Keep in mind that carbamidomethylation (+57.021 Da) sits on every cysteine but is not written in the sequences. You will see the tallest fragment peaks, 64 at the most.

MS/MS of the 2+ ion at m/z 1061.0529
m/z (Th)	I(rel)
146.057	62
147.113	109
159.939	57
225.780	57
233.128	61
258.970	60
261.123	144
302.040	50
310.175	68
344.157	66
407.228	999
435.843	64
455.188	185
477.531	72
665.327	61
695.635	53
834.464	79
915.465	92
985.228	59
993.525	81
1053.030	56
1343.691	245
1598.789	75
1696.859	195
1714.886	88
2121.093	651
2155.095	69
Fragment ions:
* 147.113 = y1 +K
* 310.175 = y2 +Y
* 407.228 = y3 +P
* 993.525 = y9
* 1343.691 = y12 +HNV
* 455.188 = b4
* 665.327 = b6 +PL
* 915.465 = b8 +LH
* 1714.886 = b16
* 1598.789 = b15-NH3
* 1696.859 = b16-H2O
* 2121.093 = prec
* 233.128 = PY-CO internal
* 261.123 = PY internal
* 344.157 = TNQ internal
Rank 1: (pyro)-QTNQPLLHNVEGTLSVPYK (probable)
Monoisotopic mass: 2120.0902 Da
Explained intensity: 81%
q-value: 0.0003
Protein's organism: Nitrososphaera viennensis
Observed mass: 2120.091 Da
Residues whose order the peaks leave open: Q1-Q4, P5-L6, N9-V10, E11-V16

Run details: Source species: Nitrososphaera viennensis EN76. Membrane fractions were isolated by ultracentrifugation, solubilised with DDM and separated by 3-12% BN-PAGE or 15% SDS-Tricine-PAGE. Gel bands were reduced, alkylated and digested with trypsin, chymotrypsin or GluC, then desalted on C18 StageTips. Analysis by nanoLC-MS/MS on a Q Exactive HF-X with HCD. Protease for the digest: trypsin. Multiply charged fragments may be listed at their singly charged m/z, since the data were charge-deconvoluted.